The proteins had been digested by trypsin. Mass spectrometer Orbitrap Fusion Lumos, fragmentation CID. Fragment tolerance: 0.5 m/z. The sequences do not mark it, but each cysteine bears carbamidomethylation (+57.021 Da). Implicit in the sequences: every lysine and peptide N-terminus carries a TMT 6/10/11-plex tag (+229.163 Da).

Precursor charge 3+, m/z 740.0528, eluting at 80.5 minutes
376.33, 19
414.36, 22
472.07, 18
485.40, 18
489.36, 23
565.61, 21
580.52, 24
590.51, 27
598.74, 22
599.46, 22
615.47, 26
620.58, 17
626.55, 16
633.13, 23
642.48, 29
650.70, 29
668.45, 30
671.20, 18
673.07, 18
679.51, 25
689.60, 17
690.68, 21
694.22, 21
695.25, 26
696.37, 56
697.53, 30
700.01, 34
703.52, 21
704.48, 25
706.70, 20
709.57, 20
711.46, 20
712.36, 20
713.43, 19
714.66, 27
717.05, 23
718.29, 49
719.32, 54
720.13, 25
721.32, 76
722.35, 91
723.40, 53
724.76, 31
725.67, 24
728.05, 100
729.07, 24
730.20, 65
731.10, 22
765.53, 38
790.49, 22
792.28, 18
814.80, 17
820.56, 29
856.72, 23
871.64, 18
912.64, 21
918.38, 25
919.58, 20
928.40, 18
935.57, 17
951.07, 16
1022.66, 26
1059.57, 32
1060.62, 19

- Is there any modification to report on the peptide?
  None.

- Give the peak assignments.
  376.33 [y1], 489.36 [y2], 590.51 [y3], 820.56 [y5], 935.57 [y6], 1022.66 [y7], 580.52 [y8++], 765.53 [b5], 912.64 [b6], 1059.57 [b7], 642.48 [b9++], 700.01 [b10++], 1060.62 [b7 iso1]

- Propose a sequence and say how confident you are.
  VFSSDFFHSDTETLK (prob. 99%)

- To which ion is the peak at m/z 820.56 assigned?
  m/z: 820.56 | Ion: y5 | Description: the last 5 residues (TETLK), charge 1+